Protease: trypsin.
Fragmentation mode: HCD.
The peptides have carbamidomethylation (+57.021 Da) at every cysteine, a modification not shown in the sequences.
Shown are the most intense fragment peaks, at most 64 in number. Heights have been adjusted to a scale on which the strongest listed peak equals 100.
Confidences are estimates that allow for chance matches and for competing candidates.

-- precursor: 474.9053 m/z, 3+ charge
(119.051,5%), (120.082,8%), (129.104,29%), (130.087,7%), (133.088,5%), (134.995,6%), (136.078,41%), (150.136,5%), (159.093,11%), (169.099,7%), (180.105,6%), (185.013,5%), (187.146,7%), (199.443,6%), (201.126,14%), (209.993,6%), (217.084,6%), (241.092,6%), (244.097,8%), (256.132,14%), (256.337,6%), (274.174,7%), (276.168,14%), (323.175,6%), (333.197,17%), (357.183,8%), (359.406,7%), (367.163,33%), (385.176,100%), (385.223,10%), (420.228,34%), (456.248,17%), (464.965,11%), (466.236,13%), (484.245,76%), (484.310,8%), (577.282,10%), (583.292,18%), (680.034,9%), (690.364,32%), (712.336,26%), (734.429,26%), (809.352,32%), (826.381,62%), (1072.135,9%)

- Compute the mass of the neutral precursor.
  Computed: 1421.694 Da. Method: (m/z − 1.00728) × 3.

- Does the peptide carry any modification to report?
  Negative.

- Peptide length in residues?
  It contains 12 residues.

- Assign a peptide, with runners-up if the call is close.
  1) PASEVINEYSWK	99%

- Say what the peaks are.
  [(333.197, "y2+"), (420.228, "y3+"), (583.292, "y4+"), (712.336, "y5+"), (826.381, "y6+"), (169.099, "b2+"), (256.132, "b3+"), (385.176, "b4+"), (484.245, "b5+"), (129.104, "y1-H2O+"), (130.087, "y1-NH3+"), (809.352, "y6-NH3+"), (367.163, "b4-H2O+"), (466.236, "b5-H2O+"), (357.183, "a4+"), (456.248, "a5+"), (217.084, "internal SE"), (244.097, "internal NE"), (136.078, "immonium Y"), (159.093, "immonium W")]

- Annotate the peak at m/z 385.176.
  m/z 385.176 is assigned as b4+, that is, the first 4 residues (PASE), charge 1+.